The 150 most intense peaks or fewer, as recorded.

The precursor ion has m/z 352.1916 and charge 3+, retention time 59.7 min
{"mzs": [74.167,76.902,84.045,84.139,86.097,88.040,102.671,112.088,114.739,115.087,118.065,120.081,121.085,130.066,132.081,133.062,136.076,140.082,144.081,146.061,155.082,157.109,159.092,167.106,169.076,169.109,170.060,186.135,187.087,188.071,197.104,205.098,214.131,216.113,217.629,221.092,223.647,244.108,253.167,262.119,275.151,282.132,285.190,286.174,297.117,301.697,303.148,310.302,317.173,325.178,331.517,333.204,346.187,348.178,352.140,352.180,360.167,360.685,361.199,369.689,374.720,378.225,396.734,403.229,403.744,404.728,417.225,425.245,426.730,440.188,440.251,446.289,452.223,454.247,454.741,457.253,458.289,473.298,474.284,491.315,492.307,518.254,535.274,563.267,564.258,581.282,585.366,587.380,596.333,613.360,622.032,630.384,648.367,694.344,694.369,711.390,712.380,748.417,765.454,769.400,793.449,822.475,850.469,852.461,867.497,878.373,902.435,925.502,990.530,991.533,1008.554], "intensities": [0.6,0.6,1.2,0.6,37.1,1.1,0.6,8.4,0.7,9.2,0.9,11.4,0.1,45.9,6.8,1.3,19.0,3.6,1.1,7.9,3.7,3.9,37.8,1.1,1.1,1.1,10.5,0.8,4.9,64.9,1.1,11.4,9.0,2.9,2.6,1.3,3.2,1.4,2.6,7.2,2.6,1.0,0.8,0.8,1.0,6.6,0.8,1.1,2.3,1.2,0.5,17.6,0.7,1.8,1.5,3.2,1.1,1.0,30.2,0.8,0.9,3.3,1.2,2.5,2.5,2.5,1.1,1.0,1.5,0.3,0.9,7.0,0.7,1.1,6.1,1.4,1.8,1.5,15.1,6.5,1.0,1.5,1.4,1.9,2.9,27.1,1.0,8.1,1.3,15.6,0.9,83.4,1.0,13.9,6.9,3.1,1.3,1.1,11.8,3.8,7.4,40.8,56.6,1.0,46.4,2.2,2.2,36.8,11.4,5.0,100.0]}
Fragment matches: 205.098 y1 +W | 262.119 y2 +G | 581.282 y4 +RY | 694.369 y5 +I | 214.131 b2 +RG | 361.199 b3 +F | 474.284 b4 +I | 630.384 b5 +R | 793.449 b6 +Y | 850.469 b7 +G | 187.087 y1-H2O | 244.108 y2-H2O | 564.258 y4-NH3 | 197.104 b2-NH3 | 457.253 b4-NH3 | 613.360 b5-NH3 | 417.225 b7-NH3²⁺ | 186.135 a2 | 333.204 a3 | 446.289 a4 | 765.454 a6 | 822.475 a7 | 346.187 precursor-H2O³⁺ | 221.092 int(YG) | 86.097 immonium L/I | 112.088 immonium R-NH3 | 120.081 immonium F | 136.076 immonium Y | 159.092 immonium W | 121.085 immonium F M+1
Putative IDs:
1. RGFIRYGW, probability 99%
Modified residues: none
Formula: C51H71N15O10
Calculated mass: 1053.5508 Da
Mass error: +2.0 ppm
Intensity explained: 49%
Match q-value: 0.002
Source protein: Complex I assembly factor TIMMDC1, mitochondrial (TIMMDC1, Q9NPL8)
Location: 129-136
Stretches of unproven order: R1-G2

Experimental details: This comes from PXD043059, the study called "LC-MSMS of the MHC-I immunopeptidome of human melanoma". The sample was obtained from Homo sapiens. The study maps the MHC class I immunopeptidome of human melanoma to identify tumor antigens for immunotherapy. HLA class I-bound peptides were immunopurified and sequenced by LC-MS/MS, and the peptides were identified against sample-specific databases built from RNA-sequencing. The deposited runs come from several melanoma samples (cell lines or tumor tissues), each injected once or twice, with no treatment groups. Sample conditions: extract: MHC class I immunoprecipitated peptides. The peptides were not produced by a protease digestion step. Instrument for these spectra: orbitrap.